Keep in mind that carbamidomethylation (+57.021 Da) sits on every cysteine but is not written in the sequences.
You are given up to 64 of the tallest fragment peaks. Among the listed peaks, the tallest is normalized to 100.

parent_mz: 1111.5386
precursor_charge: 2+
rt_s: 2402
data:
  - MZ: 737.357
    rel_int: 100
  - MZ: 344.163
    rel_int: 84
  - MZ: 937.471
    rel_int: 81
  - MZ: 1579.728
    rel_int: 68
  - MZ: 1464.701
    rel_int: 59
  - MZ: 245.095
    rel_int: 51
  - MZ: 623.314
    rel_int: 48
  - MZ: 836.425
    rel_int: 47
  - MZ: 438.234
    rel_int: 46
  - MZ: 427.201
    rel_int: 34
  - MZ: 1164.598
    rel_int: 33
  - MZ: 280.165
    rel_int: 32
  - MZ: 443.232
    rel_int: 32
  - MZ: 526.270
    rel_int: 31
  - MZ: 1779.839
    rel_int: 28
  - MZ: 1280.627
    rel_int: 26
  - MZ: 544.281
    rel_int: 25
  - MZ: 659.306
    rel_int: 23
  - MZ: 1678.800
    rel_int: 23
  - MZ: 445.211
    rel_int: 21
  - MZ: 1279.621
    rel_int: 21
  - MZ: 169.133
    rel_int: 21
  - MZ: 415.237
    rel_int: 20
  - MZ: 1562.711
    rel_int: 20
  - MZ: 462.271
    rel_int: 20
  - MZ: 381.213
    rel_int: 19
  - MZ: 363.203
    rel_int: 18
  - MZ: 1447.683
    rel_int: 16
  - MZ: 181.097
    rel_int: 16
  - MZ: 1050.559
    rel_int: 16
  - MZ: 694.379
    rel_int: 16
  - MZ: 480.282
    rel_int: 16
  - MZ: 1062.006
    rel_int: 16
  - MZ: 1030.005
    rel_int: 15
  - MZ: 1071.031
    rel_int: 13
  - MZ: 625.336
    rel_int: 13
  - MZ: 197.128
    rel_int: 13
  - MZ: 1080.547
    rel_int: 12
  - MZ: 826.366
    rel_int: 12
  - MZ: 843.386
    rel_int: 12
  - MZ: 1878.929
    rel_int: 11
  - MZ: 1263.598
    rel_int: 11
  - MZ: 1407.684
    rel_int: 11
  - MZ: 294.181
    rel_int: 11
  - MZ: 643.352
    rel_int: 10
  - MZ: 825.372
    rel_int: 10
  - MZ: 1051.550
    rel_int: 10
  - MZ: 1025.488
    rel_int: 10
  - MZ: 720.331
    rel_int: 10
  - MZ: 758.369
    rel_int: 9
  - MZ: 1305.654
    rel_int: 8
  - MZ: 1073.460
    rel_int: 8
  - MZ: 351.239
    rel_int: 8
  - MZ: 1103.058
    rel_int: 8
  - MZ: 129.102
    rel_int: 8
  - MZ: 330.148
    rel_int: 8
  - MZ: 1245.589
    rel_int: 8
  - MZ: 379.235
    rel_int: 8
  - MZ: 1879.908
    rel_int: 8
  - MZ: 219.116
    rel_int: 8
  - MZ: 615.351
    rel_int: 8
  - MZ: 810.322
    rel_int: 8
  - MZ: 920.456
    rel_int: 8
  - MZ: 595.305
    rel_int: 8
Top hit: VPM(+15.99)VTVDGQDNITVNGQGSFK (confident)
Formula: C94H152N26O34S | Monoisotopic mass: 2221.0685 Da | Mass error: -2.6 ppm | Share of listed intensity explained: 83% | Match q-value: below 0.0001 | Order not shown by the fragments: G16-Q17, F20-K21
Fragment matches: 294.181 [y2 +FK] | 381.213 [y3 +S] | 438.234 [y4 +G] | 623.314 [y6 +GQ] | 737.357 [y7 +N] | 836.425 [y8 +V] | 937.471 [y9 +T] | 1050.559 [y10 +I] | 1164.598 [y11 +N] | 1279.621 [y12 +D] | 1407.684 [y13 +Q] | 1464.701 [y14 +G] | 1579.728 [y15 +D] | 1678.800 [y16 +V] | 1779.839 [y17 +T] | 1878.929 [y18 +V] | 1062.006 [y20^2+ +PM(+15.99)] | 197.128 [b2 +VP] | 344.163 [b3 +M(+15.99)] | 443.232 [b4 +V] | 544.281 [b5 +T] | 643.352 [b6 +V] | 758.369 [b7 +D] | 129.102 [y1-H2O] | 363.203 [y3-H2O] | 720.331 [y7-NH3] | 1447.683 [y14-NH3] | 1562.711 [y15-NH3] | 1030.005 [y20-CH4SO^2+] | 280.165 [b3-CH4SO] | 379.235 [b4-CH4SO] | 480.282 [b5-CH4SO] | 526.270 [b5-H2O] | 625.336 [b6-H2O] | 694.379 [b7-CH4SO] | 169.133 [a2] | 415.237 [a4] | 615.351 [a6] | 245.095 [int(PM(+15.99))] | 445.211 [int(PM(+15.99)VT)] | 659.306 [int(PM(+15.99)VTVD)] | 1280.627 [y12 M+1]

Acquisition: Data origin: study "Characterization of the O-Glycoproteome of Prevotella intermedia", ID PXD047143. Origin (species): Prevotella intermedia ATCC 25611 = DSM 20706. Conditions of this sample: strain: ATCC 25611. The proteins underwent trypsin digestion. Spectra were acquired on Orbitrap Fusion Lumos.